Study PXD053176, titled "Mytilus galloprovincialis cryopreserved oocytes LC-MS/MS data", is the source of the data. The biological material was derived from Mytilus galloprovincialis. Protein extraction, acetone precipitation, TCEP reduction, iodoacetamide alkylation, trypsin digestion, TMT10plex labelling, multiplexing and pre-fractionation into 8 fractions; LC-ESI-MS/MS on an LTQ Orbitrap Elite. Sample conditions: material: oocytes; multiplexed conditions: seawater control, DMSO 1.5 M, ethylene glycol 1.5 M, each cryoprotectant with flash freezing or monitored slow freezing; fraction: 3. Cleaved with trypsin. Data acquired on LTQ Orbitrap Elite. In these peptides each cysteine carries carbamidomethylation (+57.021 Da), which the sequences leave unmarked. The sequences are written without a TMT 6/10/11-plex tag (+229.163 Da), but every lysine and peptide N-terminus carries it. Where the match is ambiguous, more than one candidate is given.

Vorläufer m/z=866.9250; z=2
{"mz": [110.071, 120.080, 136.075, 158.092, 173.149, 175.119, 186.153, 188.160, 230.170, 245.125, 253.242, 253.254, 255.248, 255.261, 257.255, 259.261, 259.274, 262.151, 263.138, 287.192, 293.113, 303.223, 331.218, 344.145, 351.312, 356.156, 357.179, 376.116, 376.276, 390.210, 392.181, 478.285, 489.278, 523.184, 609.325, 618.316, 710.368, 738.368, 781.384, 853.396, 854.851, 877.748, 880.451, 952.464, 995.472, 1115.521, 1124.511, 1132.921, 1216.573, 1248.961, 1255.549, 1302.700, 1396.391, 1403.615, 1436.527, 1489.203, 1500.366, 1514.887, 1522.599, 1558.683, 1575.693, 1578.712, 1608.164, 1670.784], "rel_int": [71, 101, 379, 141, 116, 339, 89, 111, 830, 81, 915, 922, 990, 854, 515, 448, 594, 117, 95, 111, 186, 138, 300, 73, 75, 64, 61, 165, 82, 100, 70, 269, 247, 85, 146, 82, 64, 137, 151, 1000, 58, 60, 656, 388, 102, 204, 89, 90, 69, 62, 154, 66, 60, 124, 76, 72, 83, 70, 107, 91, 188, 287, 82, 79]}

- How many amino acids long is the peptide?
  12 amino acid residues.

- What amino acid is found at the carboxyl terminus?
  R = arginine.

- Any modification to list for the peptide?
  None to report.

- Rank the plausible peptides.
  TFMEDVYEVQSR
How sure: very high

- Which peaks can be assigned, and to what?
  m/z 120.080: immonium F
m/z 136.075: immonium Y
m/z 158.092: y_1-NH3+
m/z 175.119: y_1+
m/z 230.170: tag ion
m/z 245.125: y_2-NH3+
m/z 262.151: y_2+
m/z 303.223: a_1+
m/z 331.218: b_1+
m/z 344.145: int(EDV)
m/z 357.179: int(EVQ)
m/z 376.116: int(MED)
m/z 390.210: y_3+
m/z 392.181: int(VYE)
m/z 478.285: b_2+
m/z 489.278: y_4+
m/z 523.184: int(FMED)
m/z 609.325: b_3+
m/z 618.316: y_5+
m/z 738.368: b_4+
m/z 781.384: y_6+
m/z 853.396: b_5+
m/z 880.451: y_7+
m/z 952.464: b_6+
m/z 995.472: y_8+
m/z 1115.521: b_7+
m/z 1124.511: y_9+
m/z 1255.549: y_10+

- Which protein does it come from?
  C2 domain-containing protein (MGAL_10B067015, A0A8B6FZ76), residues 334 to 345 (other genes whose proteins hold it: 3).

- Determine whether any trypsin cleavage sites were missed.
  The peptide contains none.